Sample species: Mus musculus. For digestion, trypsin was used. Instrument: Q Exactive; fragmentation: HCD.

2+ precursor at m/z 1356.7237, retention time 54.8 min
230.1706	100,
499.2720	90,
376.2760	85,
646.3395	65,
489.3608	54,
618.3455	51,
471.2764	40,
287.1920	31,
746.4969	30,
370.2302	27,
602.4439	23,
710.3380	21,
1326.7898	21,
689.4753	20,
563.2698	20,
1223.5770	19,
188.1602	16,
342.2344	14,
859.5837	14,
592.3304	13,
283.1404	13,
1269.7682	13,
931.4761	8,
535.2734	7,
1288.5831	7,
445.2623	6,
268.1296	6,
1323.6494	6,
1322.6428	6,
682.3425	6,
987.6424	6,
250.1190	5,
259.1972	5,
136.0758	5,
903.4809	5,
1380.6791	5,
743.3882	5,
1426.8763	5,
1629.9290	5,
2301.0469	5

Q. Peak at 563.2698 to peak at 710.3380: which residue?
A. The separation is 147.0682, consistent with phenylalanine (F) at residue mass 147.0684.

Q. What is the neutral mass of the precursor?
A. By the relation M = (m/z − 1.00728) × 2, M is 2711.433 Da.

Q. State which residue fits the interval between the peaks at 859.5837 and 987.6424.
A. Here the gap is 128.0587, a match for glutamine (Q) with its residue mass of 128.0586.

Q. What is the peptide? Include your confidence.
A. (+229.16)-GM(+15.99)EFPSTYEVGPGQQLGSILK(+229.16)
Estimated probability: 99%

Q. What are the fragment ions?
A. 376.28 = y(1) +K(+229.16), 489.36 = y(2) +L, 602.44 = y(3) +I, 689.48 = y(4) +S, 746.50 = y(5) +G, 859.58 = y(6) +L, 987.64 = y(7) +Q, 1269.77 = y(10) +PGQ, 1326.79 = y(11) +G, 287.19 = b(1) +(+229.16)-G, 563.27 = b(3) +M(+15.99)E, 710.34 = b(4) +F, 370.23 = b(2)-CH4SO, 499.27 = b(3)-CH4SO, 646.34 = b(4)-CH4SO, 743.39 = b(5)-CH4SO, 931.48 = b(7)-CH4SO, 1223.58 = b(9)-CH4SO, 1322.64 = b(10)-CH4SO, 259.20 = a(1), 535.27 = a(3), 682.34 = a(4), 283.14 = internal PGQ, 136.08 = immonium Y, 230.17 = tag ion, 1323.65 = b(10)-CH4SO isotope

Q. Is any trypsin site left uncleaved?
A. Zero.

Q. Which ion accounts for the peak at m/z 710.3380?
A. The identity of the m/z 710.3380 peak is b(4): the first 4 residues (GMEF), charge 1+.

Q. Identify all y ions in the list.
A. y1, y2, y3, y4, y5, y6, y7, y10 and y11.

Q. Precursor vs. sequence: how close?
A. The error is +3.0 ppm, given a calculated m/z of 1356.7196.